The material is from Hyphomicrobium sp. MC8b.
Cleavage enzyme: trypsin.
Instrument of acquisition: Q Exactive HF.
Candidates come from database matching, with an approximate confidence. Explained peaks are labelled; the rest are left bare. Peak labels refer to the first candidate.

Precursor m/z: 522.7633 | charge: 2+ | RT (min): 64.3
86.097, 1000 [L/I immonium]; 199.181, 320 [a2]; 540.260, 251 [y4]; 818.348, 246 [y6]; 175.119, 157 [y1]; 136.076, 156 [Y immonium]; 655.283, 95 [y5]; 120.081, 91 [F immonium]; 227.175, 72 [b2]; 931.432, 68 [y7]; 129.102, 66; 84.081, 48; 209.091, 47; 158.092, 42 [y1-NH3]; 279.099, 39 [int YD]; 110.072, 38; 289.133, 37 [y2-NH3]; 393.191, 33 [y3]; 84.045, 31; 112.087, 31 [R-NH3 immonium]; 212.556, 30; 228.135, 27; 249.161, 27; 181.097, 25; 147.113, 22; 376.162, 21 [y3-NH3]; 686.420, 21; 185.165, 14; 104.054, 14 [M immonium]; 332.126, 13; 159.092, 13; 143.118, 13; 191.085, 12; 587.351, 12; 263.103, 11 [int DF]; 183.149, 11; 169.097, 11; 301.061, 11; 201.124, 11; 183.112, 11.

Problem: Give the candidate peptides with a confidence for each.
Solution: ILYDFSMR
Confidence: confident

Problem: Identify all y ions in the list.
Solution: y1, y3, y4, y5, y6 and y7.

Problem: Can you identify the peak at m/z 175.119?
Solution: m/z 175.119 is y1: the last residue (R), charge 1+.

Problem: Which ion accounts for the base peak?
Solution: The ion L/I immonium accounts for m/z 86.097: the immonium ion of leucine or isoleucine.

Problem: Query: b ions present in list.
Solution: b2.